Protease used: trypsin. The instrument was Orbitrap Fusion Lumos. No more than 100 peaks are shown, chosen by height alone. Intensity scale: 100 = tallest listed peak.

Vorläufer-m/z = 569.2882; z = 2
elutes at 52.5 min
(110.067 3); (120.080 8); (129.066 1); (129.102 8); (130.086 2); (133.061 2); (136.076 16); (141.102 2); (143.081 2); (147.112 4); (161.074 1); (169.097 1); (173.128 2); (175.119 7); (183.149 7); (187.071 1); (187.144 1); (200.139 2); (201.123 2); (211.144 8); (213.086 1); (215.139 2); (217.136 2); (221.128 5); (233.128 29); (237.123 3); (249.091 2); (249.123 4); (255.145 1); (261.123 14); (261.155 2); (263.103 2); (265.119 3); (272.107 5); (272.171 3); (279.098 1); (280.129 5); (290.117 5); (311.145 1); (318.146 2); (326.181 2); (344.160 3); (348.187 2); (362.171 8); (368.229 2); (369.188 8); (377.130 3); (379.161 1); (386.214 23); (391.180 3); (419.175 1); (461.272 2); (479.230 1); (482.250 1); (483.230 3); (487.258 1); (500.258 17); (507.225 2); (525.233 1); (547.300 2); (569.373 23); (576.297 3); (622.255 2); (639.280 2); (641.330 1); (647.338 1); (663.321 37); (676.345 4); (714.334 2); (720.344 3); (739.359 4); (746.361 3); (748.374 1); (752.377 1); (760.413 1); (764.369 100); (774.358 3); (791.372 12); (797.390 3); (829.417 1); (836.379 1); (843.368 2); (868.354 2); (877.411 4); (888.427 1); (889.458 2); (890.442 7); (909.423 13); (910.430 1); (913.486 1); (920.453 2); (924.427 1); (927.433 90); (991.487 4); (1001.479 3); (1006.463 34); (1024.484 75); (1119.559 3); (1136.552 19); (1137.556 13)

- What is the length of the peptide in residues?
  Residue count: 10.

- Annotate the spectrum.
  y(1) 175.119; y(4) 386.214; y(5) 500.258; y(6) 663.321; y(7) 764.369; y(8) 927.433; y(9) 1024.484; b(2) 211.144; y(4)-NH3 369.188; y(5)-NH3 483.230; y(7)-H2O 746.361; y(8)-H2O 909.423; b(8)-H2O 888.427; a(2) 183.149; int PY-CO 233.128; int YT-CO 237.123; int PY 261.123; int YT 265.119; int PYT-H2O 344.160; int PYT 362.171; int TYN 379.161; int PYTY 525.233; int PYTYN 639.280; Y immonium 136.076; y(8)-H2O+i 910.430

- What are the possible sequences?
  IPYTYNPGGR
Assignment confidence: 0.99

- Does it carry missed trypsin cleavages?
  Zero missed sites.

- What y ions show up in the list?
  y1, y4, y5, y6, y7, y8 and y9.

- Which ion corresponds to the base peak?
  The signal at m/z 764.369 is annotated y(7): the last 7 residues (TYNPGGR), charge 1+.